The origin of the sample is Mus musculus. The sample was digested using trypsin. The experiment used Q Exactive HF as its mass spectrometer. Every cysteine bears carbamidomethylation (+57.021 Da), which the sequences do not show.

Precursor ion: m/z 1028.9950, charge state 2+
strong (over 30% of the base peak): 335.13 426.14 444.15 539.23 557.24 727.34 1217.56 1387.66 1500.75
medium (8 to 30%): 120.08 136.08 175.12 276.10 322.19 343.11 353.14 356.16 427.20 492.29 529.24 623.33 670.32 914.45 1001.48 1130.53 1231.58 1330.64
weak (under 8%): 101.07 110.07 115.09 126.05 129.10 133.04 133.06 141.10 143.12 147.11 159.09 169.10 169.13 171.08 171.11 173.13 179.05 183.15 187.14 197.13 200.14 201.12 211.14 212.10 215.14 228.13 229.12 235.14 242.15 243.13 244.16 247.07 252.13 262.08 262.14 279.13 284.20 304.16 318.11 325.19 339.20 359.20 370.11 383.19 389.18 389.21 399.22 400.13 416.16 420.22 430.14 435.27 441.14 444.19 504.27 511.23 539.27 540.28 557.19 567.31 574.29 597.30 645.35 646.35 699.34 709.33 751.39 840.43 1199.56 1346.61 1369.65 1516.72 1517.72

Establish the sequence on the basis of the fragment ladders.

With a charge of 2+, the precursor at m/z 1028.9950 amounts to 2055.975 Da as a neutral molecule.

Series: y; read from: C-terminus; start: water plus a proton (19.018):
y1 175.12: +156.10 = R
y2 322.19: +147.07 = F
y3 435.27: +113.08 = L/I
y4 492.29: +57.02 = G
y5 623.33: +131.04 = M
y6 751.39: +128.06 = Q
y7 914.45: +163.06 = Y
y8 1001.48: +87.03 = S
y9 1130.53: +129.05 = E
y10 1217.56: +87.03 = S
y11 1330.64: +113.08 = L/I
y12 1387.66: +57.02 = G
y13 1500.75: +113.09 = L/I
Mass difference, last y ion to MH+: 556.23 = a gap, left open

Series: b; read from: N-terminus; start: a proton (1.007):
b? 343.11: +342.10 = a gap, left open
b? 444.15: +101.04 = T
b? 557.24: +113.09 = L/I
b? 670.32: +113.08 = L/I
b? 727.34: +57.02 = G
b? 840.43: +113.09 = L/I

Putting the steps together: <gap 342.10>TLLGLSESYQMGLFR. This is not a full sequence. Read L as L or I.

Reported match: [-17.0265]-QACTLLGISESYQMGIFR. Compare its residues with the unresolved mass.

342.10 Da is [-17.0265]-QAC[+57.0215], whose residues add up to 342.100.
The peptide's calculated mass is 2055.976 Da.

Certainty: confident
Fragment ions:
- Q immonium, 101.07
- F immonium, 120.08
- C(cam) immonium, 133.04
- Y immonium, 136.08
- int(LG-CO), 143.12
- int(LG), 171.11
- int(IS-CO), 173.13
- y1, 175.12
- int(TL-CO), 187.14
- int(TL-H2O), 197.13
- int(IS), 201.12
- int(TL), 215.14
- int(CT), 262.08
- int(LLG), 284.20
- y2, 322.19
- b3, 343.11
- a4, 416.16
- b4-H2O, 426.14
- y3, 435.27
- b4, 444.15
- y4, 492.29
- a5, 529.24
- b5-H2O, 539.23
- b5, 557.24
- y5, 623.33
- b6, 670.32
- a7, 699.34
- b7-H2O, 709.33
- b7, 727.34
- y6, 751.39
- b8, 840.43
- y7, 914.45
- y8, 1001.48
- y9, 1130.53
- y10-H2O, 1199.56
- y10, 1217.56
- y11, 1330.64
- y12-H2O, 1369.65
- y12, 1387.66
- y13, 1500.75